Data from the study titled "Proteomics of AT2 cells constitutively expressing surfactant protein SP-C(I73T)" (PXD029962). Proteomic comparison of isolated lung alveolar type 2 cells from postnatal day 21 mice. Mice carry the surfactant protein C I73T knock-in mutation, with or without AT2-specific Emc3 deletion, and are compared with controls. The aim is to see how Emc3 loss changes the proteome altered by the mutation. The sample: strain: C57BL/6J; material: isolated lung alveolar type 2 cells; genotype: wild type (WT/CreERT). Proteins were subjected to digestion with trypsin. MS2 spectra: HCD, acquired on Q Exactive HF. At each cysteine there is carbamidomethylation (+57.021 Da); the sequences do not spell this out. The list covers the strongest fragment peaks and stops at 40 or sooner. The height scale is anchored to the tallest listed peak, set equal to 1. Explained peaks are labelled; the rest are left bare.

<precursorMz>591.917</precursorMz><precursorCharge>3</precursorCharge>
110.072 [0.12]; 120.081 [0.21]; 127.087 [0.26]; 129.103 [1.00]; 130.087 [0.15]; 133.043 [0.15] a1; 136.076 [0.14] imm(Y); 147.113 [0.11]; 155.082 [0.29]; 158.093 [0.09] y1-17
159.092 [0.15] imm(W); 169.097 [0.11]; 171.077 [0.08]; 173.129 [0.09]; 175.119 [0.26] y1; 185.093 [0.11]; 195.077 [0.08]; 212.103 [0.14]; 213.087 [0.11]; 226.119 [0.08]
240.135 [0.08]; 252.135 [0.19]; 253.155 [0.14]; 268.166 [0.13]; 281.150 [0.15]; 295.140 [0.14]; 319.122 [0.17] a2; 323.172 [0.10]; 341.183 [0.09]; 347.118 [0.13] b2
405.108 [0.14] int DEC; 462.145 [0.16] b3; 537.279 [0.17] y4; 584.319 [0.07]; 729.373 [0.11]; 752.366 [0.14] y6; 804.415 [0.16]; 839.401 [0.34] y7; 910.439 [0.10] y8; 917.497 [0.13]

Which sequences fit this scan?
CWDECIASSQYQAR
Conf.: firm
Next best: none

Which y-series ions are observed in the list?
y1, y4, y6, y7 and y8.